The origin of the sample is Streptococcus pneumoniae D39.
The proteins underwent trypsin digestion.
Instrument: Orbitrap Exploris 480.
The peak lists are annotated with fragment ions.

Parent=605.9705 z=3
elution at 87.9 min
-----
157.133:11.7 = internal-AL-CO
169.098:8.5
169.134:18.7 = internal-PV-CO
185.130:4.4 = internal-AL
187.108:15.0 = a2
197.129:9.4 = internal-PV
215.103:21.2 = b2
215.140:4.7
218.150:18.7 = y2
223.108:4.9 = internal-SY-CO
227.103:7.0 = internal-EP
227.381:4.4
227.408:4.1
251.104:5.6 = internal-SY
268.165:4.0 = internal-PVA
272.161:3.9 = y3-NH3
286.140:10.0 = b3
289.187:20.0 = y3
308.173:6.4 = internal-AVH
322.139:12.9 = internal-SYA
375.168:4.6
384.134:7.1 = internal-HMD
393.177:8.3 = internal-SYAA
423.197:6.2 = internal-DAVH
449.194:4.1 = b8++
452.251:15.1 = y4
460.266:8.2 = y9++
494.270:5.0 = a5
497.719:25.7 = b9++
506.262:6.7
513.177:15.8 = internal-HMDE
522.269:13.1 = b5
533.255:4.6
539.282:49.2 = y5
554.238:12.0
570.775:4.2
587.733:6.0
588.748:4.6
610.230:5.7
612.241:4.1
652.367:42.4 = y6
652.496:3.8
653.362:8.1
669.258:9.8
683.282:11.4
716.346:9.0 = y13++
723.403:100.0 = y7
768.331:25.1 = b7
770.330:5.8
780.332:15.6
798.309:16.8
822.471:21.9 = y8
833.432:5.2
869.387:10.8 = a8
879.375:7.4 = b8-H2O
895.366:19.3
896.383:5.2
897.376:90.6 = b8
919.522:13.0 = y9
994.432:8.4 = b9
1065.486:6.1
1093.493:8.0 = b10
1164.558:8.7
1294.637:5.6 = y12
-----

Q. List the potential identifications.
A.
* VDAVHMDEPVALSYAAK (99%)

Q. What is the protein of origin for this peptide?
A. Amino acid ABC transporter, amino acid-binding protein (SPD_1226, A0A0H2ZQB5), residues 193 to 209.